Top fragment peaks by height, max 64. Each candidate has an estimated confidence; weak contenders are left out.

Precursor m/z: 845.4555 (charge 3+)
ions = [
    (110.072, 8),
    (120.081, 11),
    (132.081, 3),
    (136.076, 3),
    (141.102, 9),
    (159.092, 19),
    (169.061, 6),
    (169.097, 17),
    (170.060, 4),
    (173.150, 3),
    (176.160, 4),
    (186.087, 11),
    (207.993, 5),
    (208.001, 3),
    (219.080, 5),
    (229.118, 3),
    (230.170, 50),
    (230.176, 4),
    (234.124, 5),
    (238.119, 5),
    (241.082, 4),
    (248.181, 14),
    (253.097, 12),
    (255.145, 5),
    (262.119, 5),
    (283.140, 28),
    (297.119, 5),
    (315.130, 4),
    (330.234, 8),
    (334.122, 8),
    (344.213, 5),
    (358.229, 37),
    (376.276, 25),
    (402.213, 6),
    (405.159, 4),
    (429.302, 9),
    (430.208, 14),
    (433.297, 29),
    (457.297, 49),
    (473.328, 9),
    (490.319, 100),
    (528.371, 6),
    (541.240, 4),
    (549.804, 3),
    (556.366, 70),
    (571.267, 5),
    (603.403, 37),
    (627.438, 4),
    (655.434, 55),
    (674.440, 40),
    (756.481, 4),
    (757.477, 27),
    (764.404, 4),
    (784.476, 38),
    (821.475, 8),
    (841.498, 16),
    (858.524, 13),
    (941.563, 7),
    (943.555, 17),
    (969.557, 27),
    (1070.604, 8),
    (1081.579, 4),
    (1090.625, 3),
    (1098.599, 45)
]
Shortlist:
* [+229.1629]-QVVVEGQEPANFWM[+15.9949]ALGGK[+229.1629], confident
Mods: a TMT 6/10/11-plex tag on the N-terminus, oxidation on M14 and a TMT 6/10/11-plex tag on K19
Share of listed intensity explained: 87%
Cleavages seen: 14 of 18
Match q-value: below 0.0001
Source protein: Villin-1 (VIL1, P09327)
Protein's organism: Homo sapiens
Measured neutral mass: 2533.345 Da
Order not shown by the fragments: P9-W13
Ion assignments:
120.081: imm(F)
141.102: internal-PA-CO
159.092: imm(W)
169.097: internal-PA
186.087: internal-GQ
219.080: internal-M[+15.9949]A
229.118: internal-VE
230.170: whole tag
234.124: internal-NF-CO
262.119: internal-NF
283.140: internal-PAN
297.119: internal-EGQ-H2O
315.130: internal-EGQ
330.234: a1
334.122: internal-WM[+15.9949]
358.229: b1
376.276: y1
405.159: internal-WM[+15.9949]A
429.302: a2
430.208: internal-PANF
433.297: y2
457.297: b2
490.319: y3
528.371: a3
556.366: b3
603.403: y4
627.438: a4
655.434: b4
674.440: y5
756.481: a5
757.477: y6-CH4SO
784.476: b5
821.475: y6
841.498: b6
941.563: a7
943.555: y7-CH4SO
969.557: b7
1070.604: a8
1081.579: b8-NH3
1090.625: y8-CH4SO
1098.599: b8

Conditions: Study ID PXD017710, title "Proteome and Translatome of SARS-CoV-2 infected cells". Taxonomy: Homo sapiens. Sample details: run type: fraction series; material: cells; fraction: 6. Enzyme used for proteolysis: trypsin. Instrument: Q Exactive HF (fragmentation by HCD).